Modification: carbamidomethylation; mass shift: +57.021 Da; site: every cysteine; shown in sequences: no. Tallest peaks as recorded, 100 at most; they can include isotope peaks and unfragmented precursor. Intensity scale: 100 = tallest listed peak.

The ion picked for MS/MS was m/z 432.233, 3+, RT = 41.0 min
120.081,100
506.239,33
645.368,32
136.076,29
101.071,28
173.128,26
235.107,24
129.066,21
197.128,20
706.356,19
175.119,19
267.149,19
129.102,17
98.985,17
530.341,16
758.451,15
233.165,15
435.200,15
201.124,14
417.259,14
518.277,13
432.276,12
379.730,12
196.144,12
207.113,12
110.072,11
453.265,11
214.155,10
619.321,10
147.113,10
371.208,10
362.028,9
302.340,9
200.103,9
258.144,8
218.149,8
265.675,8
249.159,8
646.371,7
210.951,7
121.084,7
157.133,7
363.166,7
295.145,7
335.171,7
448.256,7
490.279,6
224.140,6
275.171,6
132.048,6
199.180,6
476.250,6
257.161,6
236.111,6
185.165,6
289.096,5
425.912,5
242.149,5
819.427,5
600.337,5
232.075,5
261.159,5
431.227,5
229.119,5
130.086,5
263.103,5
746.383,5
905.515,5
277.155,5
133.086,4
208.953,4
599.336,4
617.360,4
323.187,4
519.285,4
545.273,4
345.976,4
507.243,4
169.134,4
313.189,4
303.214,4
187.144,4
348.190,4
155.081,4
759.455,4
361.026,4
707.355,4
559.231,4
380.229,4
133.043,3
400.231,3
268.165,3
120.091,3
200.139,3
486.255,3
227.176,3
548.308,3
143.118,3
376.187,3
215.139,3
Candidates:
#1 GAAYLLSLACQK | firm
PTMs: only the fixed ones | Theoretical neutral mass: 1293.6751 Da | Observed mass: 1293.677 Da
Peak identities: 101.071 [a2], 129.066 [b2], 129.102 [y1-H2O], 130.086 [y1-NH3], 133.043 [immonium C(cam)], 136.076 [immonium Y], 147.113 [y1], 200.103 [b3], 257.161 [y2-H2O], 258.144 [y2-NH3], 275.171 [y2], 335.171 [a4], 348.190 [int AYL], 363.166 [b4], 435.200 [y3], 448.256 [a5], 476.250 [b5], 506.239 [y4], 507.243 [y4 13C], 619.321 [y5], 706.356 [y6], 707.355 [y6 13C]

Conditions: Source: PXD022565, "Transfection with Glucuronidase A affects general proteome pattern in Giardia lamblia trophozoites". Species sampled: Giardia duodenalis assemblage B. Experimental condition: strain: WBC6; material: trophozoites; genotype: wild type (untransfected); medium: modified TYI-S-33. For digestion, trypsin was used. Measured on Q Exactive HF (HCD).